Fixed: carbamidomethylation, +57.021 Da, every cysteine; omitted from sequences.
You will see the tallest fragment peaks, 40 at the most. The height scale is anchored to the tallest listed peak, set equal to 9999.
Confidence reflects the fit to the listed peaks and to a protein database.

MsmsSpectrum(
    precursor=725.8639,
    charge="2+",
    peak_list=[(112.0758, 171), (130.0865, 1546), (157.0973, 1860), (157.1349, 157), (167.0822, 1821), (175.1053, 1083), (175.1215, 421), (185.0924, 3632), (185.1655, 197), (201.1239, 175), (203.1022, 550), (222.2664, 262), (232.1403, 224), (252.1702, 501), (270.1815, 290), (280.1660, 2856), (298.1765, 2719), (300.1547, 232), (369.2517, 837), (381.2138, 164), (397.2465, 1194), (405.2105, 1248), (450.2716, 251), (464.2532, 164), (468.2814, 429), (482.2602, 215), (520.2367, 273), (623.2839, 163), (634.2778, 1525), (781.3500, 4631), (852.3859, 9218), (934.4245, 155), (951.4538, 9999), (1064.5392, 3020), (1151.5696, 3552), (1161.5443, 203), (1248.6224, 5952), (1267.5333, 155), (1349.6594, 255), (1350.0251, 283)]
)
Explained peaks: 175.1215: y1 +R; 405.2105: y3 +TE; 520.2367: y4 +D; 634.2778: y5 +N; 781.3500: y6 +F; 852.3859: y7 +A; 951.4538: y8 +V; 1064.5392: y9 +I; 1151.5696: y10 +S; 1248.6224: y11 +P; 1349.6594: y12 +T; 203.1022: b2 +TT; 300.1547: b3 +P; 934.4245: y8-NH3; 185.0924: b2-H2O; 482.2602: b5-H2O; 175.1053: a2; 201.1239: internal SI; 280.1660: internal PSI-H2O; 298.1765: internal PSI; 397.2465: internal PSIV; 468.2814: internal PSIVA
First choice: TTPSIVAFNDTER
Assignment confidence: 99%
PTMs: none
Molecular formula: C62H99N17O23
Precursor error: +2.3 ppm
Matched intensity: 85%
Cleavages seen: 11 of 12
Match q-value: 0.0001
Protein: Hsp70-like protein (BJF96_g302, A0A2J8E5I6)
Position in protein: 38-50
Organism: Verticillium dahliae
Neutral mass: 1449.713 Da

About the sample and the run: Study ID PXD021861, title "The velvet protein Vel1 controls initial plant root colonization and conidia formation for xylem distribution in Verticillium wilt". Derived from Verticillium dahliae JR2. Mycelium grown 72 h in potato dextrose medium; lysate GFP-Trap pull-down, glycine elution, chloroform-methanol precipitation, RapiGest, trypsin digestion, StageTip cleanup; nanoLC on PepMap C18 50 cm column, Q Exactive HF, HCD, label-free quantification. Sample details: strain: JR2; material: mycelium; medium: potato dextrose medium; time: 72 h growth; extract: GFP-Trap affinity pull-down. Peptides were generated by digestion with trypsin. MS used: Q Exactive HF. Processing: isotope clusters collapsed and converted to charge 1; other peaks left as measured.